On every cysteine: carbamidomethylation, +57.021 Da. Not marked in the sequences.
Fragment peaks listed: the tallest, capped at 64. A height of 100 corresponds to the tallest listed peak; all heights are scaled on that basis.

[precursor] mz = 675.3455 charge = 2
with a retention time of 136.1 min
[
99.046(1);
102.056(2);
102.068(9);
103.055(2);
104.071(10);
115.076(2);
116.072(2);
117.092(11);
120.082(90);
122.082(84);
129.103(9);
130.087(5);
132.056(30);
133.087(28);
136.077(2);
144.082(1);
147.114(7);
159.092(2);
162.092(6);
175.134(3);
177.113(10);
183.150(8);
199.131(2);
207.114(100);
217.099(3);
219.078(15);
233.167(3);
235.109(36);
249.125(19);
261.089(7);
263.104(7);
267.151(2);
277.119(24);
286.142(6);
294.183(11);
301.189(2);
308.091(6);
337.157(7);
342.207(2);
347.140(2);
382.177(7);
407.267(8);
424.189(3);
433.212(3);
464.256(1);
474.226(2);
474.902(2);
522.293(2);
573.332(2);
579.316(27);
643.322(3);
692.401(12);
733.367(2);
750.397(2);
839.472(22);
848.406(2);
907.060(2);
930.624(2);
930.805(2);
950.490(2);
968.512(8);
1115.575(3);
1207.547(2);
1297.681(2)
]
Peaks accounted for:
imm(E)	102.056
imm(F)	120.082
y(1)-H2O	129.103
y(1)-NH3	130.087
y(1)	147.114
a(2)	207.114
b(2)-H2O	217.099
b(2)	235.109
int FE-CO	249.125
int FE	277.119
int IGD	286.142
y(2)	294.183
b(3)	382.177
y(3)	407.267
int FFE	424.189
int FIGD	433.212
y(4)	522.293
y(5)	579.316
y(6)	692.401
y(7)	839.472
y(8)-H2O	950.490
y(8)	968.512
y(9)	1115.575
Possible sequences: {"SFFEFIGDIFK": "confident, 99%"}
Calculated mass: 1348.6703 Da; Mass error: +4.5 ppm; Bond coverage: 9 of 10; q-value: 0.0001; Neutral mass: 1348.676 Da; Order taken from the database: S1-F2

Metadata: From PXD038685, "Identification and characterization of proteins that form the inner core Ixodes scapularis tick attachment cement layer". Species listed for the study: Ixodes scapularis and Oryctolagus cuniculus. Conditions of this sample: extract: urea protein extract, trypsin digest. The digestion used trypsin. The experiment used Q Exactive HF as its mass spectrometer.